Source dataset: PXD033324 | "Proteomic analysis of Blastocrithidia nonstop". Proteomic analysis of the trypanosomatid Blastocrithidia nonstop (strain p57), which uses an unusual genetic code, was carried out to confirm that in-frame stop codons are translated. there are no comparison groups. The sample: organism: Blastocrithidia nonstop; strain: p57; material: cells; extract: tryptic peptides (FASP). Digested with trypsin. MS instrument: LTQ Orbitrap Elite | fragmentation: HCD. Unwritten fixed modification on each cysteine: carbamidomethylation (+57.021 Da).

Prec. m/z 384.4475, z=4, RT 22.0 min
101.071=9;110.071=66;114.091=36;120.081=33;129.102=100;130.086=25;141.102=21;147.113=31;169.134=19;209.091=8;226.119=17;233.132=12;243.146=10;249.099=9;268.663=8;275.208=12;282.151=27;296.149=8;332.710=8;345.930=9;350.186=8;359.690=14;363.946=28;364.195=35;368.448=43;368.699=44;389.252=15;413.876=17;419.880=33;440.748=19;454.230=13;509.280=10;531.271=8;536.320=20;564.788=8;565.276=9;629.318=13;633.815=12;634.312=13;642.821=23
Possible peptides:
#1 M(+15.99)IQEHTDKFNKK - confident, 99%
Mods: oxidation on M1 | Error: -0.0 ppm | Explained intensity: 56% | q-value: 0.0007 | Measured neutral mass: 1533.761 Da | Stretches of unproven order: M1-E4, T6-D7
What each peak is: 129.102 y1-H2O, 110.071 imm H, 368.699 parent-CH4SO^4+ 13C, 368.448 parent-CH4SO^4+, 120.081 imm F, 147.113 y1, 130.086 y1-NH3, 536.320 y4, 440.748 y7^2+, 389.252 y3, 629.318 y10-NH3^2+, 454.230 b4-CH4SO, 233.132 a2, 275.208 y2, 509.280 y8^2+, 101.071 imm Q, 332.710 y5^2+, 268.663 y4^2+